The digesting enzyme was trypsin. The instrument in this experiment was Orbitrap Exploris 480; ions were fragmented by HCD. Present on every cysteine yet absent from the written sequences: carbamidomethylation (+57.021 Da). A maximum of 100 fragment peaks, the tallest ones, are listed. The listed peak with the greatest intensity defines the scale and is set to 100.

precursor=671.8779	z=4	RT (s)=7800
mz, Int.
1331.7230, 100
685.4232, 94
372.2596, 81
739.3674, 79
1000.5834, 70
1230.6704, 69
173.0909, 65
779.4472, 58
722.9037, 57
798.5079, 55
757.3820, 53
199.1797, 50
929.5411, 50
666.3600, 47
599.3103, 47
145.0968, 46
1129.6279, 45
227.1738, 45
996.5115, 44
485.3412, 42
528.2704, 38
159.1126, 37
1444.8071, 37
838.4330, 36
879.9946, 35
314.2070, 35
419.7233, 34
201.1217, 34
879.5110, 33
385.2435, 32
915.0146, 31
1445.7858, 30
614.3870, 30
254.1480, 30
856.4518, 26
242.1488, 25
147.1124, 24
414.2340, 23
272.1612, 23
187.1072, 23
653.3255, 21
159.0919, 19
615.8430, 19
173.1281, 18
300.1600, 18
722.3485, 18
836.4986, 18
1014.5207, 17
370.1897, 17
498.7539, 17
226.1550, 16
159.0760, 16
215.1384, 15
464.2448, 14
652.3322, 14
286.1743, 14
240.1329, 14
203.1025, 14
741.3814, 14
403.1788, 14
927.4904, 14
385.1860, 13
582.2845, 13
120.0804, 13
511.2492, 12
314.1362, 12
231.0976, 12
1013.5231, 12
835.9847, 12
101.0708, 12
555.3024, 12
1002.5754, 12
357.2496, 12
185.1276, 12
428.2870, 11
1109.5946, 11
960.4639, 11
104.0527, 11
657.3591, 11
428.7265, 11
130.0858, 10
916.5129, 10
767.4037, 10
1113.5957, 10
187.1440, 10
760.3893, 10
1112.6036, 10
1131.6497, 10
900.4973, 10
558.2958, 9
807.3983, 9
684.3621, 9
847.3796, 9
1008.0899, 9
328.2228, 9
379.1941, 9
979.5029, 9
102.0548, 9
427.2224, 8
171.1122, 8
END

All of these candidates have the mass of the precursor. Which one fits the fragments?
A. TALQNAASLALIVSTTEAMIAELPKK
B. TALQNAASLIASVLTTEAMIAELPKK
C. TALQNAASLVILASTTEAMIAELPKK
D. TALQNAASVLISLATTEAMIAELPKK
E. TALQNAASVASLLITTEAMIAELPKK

Option E, TALQNAASVASLLITTEAMIAELPKK. b and y ions that find a matching peak: 20 for A, 22 for B, 20 for C, 22 for D and 28 for E.

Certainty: very high
Annotation:
  147.1124 y1
  372.2596 y3
  485.3412 y4
  614.3870 y5
  685.4232 y6
  798.5079 y7
  929.5411 y8
  1000.5834 y9
  1129.6279 y10
  1230.6704 y11
  615.8430 y11^2
  1331.7230 y12
  666.3600 y12^2
  1444.8071 y13
  722.9037 y13^2
  779.4472 y14^2
  835.9847 y15^2
  879.5110 y16^2
  915.0146 y17^2
  173.0909 b2
  286.1743 b3
  414.2340 b4
  528.2704 b5
  599.3103 b6
  757.3820 b8
  856.4518 b9
  927.4904 b10
  1014.5207 b11
  130.0858 y1-NH3
  1112.6036 y10-NH3
  657.3591 y12-H2O^2
  511.2492 b5-NH3
  582.2845 b6-NH3
  652.3322 b7-H2O
  653.3255 b7-NH3
  739.3674 b8-H2O
  838.4330 b9-H2O
  996.5115 b11-H2O
  1109.5946 b12-H2O
  145.0968 a2
  159.0760 internal-AS
  159.1126 internal-SV-CO
  171.1122 internal-VA
  173.1281 internal-SL-CO
  185.1276 internal-AL
  187.1072 internal-SV
  187.1440 internal-IT-CO
  199.1797 internal-LL-CO
  201.1217 internal-SL
  203.1025 internal-TT
  215.1384 internal-IT
  226.1550 internal-PK
  227.1738 internal-LL
  231.0976 internal-TE
  242.1488 internal-LQ
  254.1480 internal-ASL-H2O
  272.1612 internal-ASL
  314.2070 internal-SLL
  328.2228 internal-LIT
  385.2435 internal-ASLL
  403.1788 internal-TTEA
  101.0708 Imm-Q
  102.0548 Imm-E
  104.0527 Imm-M